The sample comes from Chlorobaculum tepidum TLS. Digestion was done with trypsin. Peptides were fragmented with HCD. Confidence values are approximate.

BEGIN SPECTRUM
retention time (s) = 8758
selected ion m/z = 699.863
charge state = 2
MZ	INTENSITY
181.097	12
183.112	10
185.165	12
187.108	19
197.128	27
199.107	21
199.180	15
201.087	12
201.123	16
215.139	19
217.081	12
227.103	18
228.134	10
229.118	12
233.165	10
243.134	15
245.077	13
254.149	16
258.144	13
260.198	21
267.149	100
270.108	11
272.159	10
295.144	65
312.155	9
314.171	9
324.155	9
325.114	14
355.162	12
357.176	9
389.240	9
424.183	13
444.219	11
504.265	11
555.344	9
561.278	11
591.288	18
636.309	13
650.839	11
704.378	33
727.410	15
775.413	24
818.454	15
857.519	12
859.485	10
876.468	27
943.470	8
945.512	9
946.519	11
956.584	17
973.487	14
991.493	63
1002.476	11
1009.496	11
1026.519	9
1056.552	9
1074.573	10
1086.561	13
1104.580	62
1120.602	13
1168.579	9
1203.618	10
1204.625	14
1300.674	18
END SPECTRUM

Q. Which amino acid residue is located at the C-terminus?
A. Residue: lysine (K).

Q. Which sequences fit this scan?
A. {"FFIDTASLDEIK": 0.99}

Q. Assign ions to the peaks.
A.
260.198	y2
389.240	y3
504.265	y4
704.378	y6
775.413	y7
876.468	y8
991.493	y9
1104.580	y10
295.144	b2
973.487	y9-H2O
1086.561	y10-H2O
267.149	a2
183.112	SL-H2O internal
201.123	SL internal
215.139	EI-CO internal
217.081	DT internal
229.118	ID internal
243.134	EI internal
245.077	DE internal
254.149	ASL-H2O internal
272.159	ASL internal

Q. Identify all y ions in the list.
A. y2, y3, y4, y6, y7, y8, y9 and y10.

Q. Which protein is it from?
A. Probable transaldolase (tal, Q8KGF8), residues 3 to 14.

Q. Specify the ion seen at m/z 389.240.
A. Ion: y3. m/z: 389.240. Corresponds to the last 3 residues (EIK), charge 1+.

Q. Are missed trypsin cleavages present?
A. None were missed.